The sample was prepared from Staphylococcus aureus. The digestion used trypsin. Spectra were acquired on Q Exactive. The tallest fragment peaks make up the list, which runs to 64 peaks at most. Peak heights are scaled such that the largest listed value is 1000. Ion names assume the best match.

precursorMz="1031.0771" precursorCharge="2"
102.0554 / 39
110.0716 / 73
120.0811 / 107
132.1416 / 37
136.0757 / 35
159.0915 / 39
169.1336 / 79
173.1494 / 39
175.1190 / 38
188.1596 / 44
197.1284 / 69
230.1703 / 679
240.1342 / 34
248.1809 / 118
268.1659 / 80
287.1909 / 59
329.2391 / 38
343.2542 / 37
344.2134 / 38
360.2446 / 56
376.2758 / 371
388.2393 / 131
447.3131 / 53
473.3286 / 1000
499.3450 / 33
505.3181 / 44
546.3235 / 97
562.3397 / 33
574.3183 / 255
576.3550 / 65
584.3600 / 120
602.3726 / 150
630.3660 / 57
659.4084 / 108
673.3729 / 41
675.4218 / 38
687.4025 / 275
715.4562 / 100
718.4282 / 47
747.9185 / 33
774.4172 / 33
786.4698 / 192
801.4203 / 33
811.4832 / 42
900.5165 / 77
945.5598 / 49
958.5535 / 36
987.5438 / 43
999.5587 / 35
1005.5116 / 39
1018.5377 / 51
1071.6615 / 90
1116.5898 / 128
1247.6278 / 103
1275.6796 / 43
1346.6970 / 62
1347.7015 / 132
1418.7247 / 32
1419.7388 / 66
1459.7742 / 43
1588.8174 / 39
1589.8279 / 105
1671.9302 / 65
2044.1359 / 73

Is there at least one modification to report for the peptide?
Yes, the peptide carries a TMT 6/10/11-plex tag on the N-terminus and a TMT 6/10/11-plex tag on K14.

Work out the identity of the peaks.
y1 376.28
y2 473.33
y3 602.37
y4 715.46
y6 945.56
y9 1275.68
b1 287.19
b2 388.24
b3 574.32
b4 687.40
b5 786.47
b6 900.52
b7 987.54
b8 1116.59
b9 1247.63
b10 1346.70
b11 1459.77
b12 1588.82
y3-H2O 584.36
a2 360.24
a3 546.32
a4 659.41
imm(E) 102.06
imm(W) 159.09
intact tag 230.17

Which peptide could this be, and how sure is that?
[TMT6plex]-GTWIVNSEMVIEPK[TMT6plex] (0.99)